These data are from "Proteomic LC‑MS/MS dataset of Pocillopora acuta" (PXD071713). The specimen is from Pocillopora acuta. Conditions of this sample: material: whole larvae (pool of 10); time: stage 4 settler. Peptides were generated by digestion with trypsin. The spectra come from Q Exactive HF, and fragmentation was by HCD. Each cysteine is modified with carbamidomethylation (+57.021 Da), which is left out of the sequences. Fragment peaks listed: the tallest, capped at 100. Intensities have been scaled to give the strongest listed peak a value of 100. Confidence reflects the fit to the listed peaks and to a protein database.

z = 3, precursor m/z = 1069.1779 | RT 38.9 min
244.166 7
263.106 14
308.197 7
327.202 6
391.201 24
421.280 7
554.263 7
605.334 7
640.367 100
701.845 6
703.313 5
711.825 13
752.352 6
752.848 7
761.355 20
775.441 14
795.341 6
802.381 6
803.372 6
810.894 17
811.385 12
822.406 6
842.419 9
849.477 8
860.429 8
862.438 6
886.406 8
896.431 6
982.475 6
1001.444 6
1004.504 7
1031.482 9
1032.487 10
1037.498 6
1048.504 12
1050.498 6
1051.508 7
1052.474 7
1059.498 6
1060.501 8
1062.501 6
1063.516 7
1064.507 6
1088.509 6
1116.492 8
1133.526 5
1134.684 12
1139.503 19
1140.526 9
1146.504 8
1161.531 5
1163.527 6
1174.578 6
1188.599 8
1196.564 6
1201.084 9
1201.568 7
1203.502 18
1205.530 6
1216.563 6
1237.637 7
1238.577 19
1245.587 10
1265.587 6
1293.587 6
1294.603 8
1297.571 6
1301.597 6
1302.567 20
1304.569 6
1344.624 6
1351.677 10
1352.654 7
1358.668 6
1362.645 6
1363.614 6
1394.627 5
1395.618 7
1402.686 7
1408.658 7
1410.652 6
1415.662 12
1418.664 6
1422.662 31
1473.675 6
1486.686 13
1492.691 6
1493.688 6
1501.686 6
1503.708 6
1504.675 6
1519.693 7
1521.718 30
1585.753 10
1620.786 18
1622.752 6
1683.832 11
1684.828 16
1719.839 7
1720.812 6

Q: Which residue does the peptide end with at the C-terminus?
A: Lysine, i.e. K.

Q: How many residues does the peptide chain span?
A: Peptide length = 29 residues.

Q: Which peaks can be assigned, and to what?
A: 391.201 [y3+], 554.263 [y4+], 886.406 [y7+], 1001.444 [y8+], 1116.492 [y9+], 1203.502 [y10+], 1302.567 [y11+], 1415.662 [y12+], 1486.686 [y13+], 1585.753 [y14+], 1684.828 [y15+], 605.334 [b5+], 775.441 [b7+], 1064.507 [b10+], 1293.587 [b12+], 1422.662 [b13+], 711.825 [b13++], 1521.718 [b14+], 761.355 [b14++], 1620.786 [b15+], 810.894 [b15++], 1719.839 [b16+], 860.429 [b16++], 327.202 [y3-CH4SO+], 1052.474 [y9-CH4SO+], 1139.503 [y10-CH4SO+], 1238.577 [y11-CH4SO+], 1062.501 [y19-H2O++], 1163.527 [y21-H2O++], 1473.675 [y27-H2O++], 1161.531 [b11-NH3+], 703.313 [b13-NH3++], 1503.708 [b14-H2O+], 1504.675 [b14-NH3+], 752.352 [b14-H2O++], 752.848 [b14-NH3++], 802.381 [b15-NH3++], 1063.516 [p-NH3+++]

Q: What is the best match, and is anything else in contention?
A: KLDTFGLSSDNDEVVVAIVSDDGM(ox)KYPM(ox)K
Match confidence: 99%

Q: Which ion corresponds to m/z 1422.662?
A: The annotation at m/z 1422.662 is b13+, which stands for the first 13 residues (KLDTFGLSSDNDE), charge 1+.

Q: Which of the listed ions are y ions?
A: y3, y4, y7, y8, y9, y10, y11, y12, y13, y14 and y15.